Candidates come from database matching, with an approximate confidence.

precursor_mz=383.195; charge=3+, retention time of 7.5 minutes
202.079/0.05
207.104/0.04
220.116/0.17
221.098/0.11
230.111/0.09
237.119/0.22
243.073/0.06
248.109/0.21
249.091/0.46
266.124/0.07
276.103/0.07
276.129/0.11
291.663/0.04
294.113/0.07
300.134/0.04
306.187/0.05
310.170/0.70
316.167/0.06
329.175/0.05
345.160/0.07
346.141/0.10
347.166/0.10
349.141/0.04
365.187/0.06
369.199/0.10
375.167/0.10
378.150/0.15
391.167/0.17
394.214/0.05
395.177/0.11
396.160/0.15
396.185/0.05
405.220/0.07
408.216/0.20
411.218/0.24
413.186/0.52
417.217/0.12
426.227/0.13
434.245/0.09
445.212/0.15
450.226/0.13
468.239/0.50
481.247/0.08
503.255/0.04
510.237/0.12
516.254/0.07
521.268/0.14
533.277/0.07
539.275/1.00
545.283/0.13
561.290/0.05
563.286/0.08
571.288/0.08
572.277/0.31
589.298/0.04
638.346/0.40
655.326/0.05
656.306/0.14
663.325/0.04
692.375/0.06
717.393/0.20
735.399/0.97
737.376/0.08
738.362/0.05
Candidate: FQHPVAGTYK
Est. probability: 0.99
Explained intensity: 56% | Cleavages seen: 7 of 9 | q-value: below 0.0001 | Order taken from the database: F1-Q2, Y9-K10
Interpreted peaks:
202.079/0.05 ?
207.104/0.04 ?
220.116/0.17 ?
221.098/0.11 ?
230.111/0.09 int. AGT
237.119/0.22 ?
243.073/0.06 ?
248.109/0.21 ?
249.091/0.46 ?
266.124/0.07 ?
276.103/0.07 ?
276.129/0.11 b2
291.663/0.04 ?
294.113/0.07 ?
300.134/0.04 ?
306.187/0.05 ?
310.170/0.70 y2
316.167/0.06 ?
329.175/0.05 int. VAGT
345.160/0.07 ?
346.141/0.10 ?
347.166/0.10 ?
349.141/0.04 ?
365.187/0.06 ?
369.199/0.10 ?
375.167/0.10 ?
378.150/0.15 ?
391.167/0.17 ?
394.214/0.05 ?
395.177/0.11 b3-18
396.160/0.15 b3-17
396.185/0.05 ?
405.220/0.07 int. HPVA
408.216/0.20 ?
411.218/0.24 y3
413.186/0.52 b3
417.217/0.12 ?
426.227/0.13 int. PVAGT
434.245/0.09 ?
445.212/0.15 ?
450.226/0.13 y4-18
468.239/0.50 y4
481.247/0.08 ?
503.255/0.04 ?
510.237/0.12 b4
516.254/0.07 ?
521.268/0.14 y5-18
533.277/0.07 ?
539.275/1.00 y5
545.283/0.13 ?
561.290/0.05 ?
563.286/0.08 ?
571.288/0.08 ?
572.277/0.31 ?
589.298/0.04 ?
638.346/0.40 y6
655.326/0.05 ?
656.306/0.14 ?
663.325/0.04 b6-17
692.375/0.06 ?
717.393/0.20 y7-18
735.399/0.97 y7
737.376/0.08 b7
738.362/0.05 ?

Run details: The digest was prepared with trypsin.